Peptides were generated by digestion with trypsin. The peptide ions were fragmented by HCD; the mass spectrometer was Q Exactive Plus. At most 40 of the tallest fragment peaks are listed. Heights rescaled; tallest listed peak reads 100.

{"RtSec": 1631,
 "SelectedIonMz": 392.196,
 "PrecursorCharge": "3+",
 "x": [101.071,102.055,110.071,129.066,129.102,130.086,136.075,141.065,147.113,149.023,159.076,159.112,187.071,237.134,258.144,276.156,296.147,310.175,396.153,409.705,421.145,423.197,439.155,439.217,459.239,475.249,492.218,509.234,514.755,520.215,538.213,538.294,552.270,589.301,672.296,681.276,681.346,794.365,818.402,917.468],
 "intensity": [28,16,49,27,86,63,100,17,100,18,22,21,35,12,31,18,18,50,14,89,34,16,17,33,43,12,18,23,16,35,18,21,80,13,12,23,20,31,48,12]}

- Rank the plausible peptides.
  AGEVHEEIYK
Match probability: 99%

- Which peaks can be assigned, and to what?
  101.071 a2
102.055 imm E
110.071 imm H
129.066 b2
129.102 y1-H2O
130.086 y1-NH3
136.075 imm Y
147.113 y1
159.076 int. GE-CO
187.071 int. GE
237.134 int. VH
310.175 y2
396.153 int. HEE
409.705 y6(2+)
423.197 int. GEVH
459.239 y7(2+)
509.234 int. HEEI
514.755 y8-H2O(2+)
552.270 y9(2+)
681.346 y5
818.402 y6
917.468 y7

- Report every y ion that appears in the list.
  y1, y2, y5, y6, y7 and y9.